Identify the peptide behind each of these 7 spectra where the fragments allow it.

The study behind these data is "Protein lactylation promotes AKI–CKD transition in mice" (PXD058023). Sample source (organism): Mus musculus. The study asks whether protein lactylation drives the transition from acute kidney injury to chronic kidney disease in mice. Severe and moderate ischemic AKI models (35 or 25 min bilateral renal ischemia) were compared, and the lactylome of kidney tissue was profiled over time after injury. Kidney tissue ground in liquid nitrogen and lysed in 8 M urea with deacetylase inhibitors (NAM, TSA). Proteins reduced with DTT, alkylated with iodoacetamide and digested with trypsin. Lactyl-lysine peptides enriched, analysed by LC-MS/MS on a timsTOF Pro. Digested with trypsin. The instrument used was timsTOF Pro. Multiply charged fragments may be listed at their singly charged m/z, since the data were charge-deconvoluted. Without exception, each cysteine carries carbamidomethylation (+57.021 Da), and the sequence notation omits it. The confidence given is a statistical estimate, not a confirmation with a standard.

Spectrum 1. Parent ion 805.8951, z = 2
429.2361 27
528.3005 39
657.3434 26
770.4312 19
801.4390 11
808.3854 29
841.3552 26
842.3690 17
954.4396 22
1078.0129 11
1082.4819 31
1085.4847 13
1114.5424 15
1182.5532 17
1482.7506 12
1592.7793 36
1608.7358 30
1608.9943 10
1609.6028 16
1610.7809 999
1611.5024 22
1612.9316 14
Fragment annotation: 841.3552 [y_7], 954.4396 [y_8 +L], 1182.5532 [y_10 +VE], 429.2361 [b_3 +K[+86.0368]DV], 528.3005 [b_4 +V], 657.3434 [b_5 +E], 770.4312 [b_6 +L], 1610.7809 [prec]
Possible identities:
* K[+86.0368]DVVELTDDTFDK (low)
Neutral mass: 1609.776 Da

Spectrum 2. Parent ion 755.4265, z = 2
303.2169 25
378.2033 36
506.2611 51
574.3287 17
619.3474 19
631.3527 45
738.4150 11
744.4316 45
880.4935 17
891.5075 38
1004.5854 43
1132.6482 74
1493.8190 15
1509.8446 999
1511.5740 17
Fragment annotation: 303.2169 [y_2 +KR], 574.3287 [y_5 +GVD], 631.3527 [y_6 +G], 744.4316 [y_7 +L], 891.5075 [y_8 +F], 1004.5854 [y_9 +I], 1132.6482 [y_10 +Q], 378.2033 [b_2 +YK[+86.0368]], 506.2611 [b_3 +Q], 619.3474 [b_4 +I], 1509.8446 [prec]
Possible identities:
* YK[+86.0368]QIFLGGVDKR (fairly high)
Formula: C70H112N18O19
Neutral mass: 1508.838 Da
Order not shown by the fragments: Y1-K2, G8-D10, K11-R12

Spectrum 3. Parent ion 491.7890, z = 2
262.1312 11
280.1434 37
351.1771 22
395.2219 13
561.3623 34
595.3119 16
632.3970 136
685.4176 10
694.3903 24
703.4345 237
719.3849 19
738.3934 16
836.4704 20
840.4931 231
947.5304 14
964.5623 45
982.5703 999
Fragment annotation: 561.3623 [y_4], 632.3970 [y_5 +A], 703.4345 [y_6 +A], 840.4931 [y_7 +H], 280.1434 [b_3 +AAH], 351.1771 [b_4 +A], 685.4176 [y_6-H2O], 262.1312 [b_3-H2O], 719.3849 [b_7-H2O], 982.5703 [prec]
Possible identities:
* AAHAAK[+86.0368]TVK (fairly high)
Formula: C43H75N13O13
Neutral mass: 981.563 Da
Order not shown by the fragments: K6-K9

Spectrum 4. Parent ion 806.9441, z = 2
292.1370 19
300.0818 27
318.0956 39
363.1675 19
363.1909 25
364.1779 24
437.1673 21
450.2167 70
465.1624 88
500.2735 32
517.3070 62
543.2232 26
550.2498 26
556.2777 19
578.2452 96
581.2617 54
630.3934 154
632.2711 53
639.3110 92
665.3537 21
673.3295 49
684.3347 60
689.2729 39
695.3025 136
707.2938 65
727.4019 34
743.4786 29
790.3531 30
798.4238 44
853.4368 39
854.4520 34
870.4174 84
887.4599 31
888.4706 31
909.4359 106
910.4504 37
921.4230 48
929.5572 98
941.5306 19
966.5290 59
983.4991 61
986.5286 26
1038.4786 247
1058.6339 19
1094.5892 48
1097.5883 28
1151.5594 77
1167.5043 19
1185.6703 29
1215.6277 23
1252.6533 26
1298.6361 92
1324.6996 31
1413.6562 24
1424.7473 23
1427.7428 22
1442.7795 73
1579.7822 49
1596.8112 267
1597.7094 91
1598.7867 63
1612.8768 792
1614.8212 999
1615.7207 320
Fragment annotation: 517.3070 [y_3 +K[+86.0368]QR], 630.3934 [y_4 +L], 743.4786 [y_5 +I], 929.5572 [y_6 +W], 1185.6703 [y_8 +QQ], 1442.7795 [y_10 +QE], 556.2777 [b_5], 684.3347 [b_6 +Q], 870.4174 [b_7 +W], 983.4991 [b_8 +I], 1424.7473 [y_10-H2O], 798.4238 [prec-NH3^2+], 1612.8768 [prec]
Possible identities:
* VAQEQQWILK[+86.0368]QR (low)
Neutral mass: 1611.874 Da

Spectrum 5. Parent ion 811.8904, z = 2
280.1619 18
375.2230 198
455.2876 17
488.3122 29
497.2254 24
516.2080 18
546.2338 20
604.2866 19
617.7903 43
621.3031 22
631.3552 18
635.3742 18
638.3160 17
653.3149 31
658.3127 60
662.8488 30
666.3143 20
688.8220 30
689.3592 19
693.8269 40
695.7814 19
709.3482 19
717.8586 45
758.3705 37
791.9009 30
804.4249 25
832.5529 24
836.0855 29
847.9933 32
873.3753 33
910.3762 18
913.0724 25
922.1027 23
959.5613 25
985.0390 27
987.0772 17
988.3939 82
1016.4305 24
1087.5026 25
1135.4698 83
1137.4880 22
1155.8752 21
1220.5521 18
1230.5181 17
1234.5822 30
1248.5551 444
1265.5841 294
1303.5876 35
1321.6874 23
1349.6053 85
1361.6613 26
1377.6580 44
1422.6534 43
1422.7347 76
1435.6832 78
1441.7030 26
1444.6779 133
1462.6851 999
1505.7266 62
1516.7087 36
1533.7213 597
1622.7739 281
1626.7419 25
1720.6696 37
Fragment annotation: 375.2230 [y_3 +K[+86.0368]AA], 488.3122 [y_4 +L], 635.3742 [y_5 +F], 988.3939 [b_9], 1135.4698 [b_10 +F], 1248.5551 [b_11 +L], 1462.6851 [b_12 +K[+86.0368]], 1533.7213 [b_13 +A], 688.8220 [y_12-H2O^2+], 1444.6779 [b_12-H2O], 1516.7087 [b_13-NH3], 1220.5521 [a_11], 1505.7266 [a_13], 1622.7739 [prec]
Possible identities:
* DLFSDGHSEFLK[+86.0368]AA (low)
Neutral mass: 1621.766 Da

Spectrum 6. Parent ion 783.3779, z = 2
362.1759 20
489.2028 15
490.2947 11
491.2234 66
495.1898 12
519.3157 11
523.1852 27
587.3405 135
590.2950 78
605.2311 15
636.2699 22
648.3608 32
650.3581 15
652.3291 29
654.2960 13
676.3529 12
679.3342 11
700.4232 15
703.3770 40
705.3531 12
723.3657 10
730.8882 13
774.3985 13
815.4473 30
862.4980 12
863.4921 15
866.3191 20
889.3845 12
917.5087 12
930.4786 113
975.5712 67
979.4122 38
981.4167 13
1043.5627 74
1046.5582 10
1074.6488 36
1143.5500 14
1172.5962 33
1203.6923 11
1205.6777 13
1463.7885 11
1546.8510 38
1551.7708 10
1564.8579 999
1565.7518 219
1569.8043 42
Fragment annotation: 490.2947 [y_3 +K[+86.0368]EK], 587.3405 [y_4 +P], 700.4232 [y_5 +L], 815.4473 [y_6 +D], 930.4786 [y_7 +D], 1043.5627 [y_8 +L], 1172.5962 [y_9 +E], 652.3291 [y_10^2+ +M], 523.1852 [b_4], 636.2699 [b_5 +L], 866.3191 [b_7 +DD], 979.4122 [b_8 +L], 495.1898 [a_4], 489.2028 [internal DMEL]
Possible identities:
* FDMELDDLPK[+86.0368]EK (fairly high)
* FDMELDDLPKEK[+86.0368] (very low)
Same sequence; the site is what is uncertain.
Formula: C69H108N14O25S
Neutral mass: 1564.741 Da
Order not shown by the fragments: F1-D2, K10-K12

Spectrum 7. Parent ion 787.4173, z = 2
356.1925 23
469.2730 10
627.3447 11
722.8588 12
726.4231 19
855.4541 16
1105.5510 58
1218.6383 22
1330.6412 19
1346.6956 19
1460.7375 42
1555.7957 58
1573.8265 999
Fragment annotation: 855.4541 [y_6], 1105.5510 [y_8 +SY], 1218.6383 [y_9 +I], 1346.6956 [y_10 +Q], 1460.7375 [y_11 +N], 356.1925 [b_3 +LNQ], 469.2730 [b_4 +I], 1573.8265 [prec]
Possible identities:
* LNQISYEDHK[+86.0368]LK (fairly high)
Formula: C70H112N18O23
Neutral mass: 1572.820 Da
Order not shown by the fragments: S5-Y6, E7-K12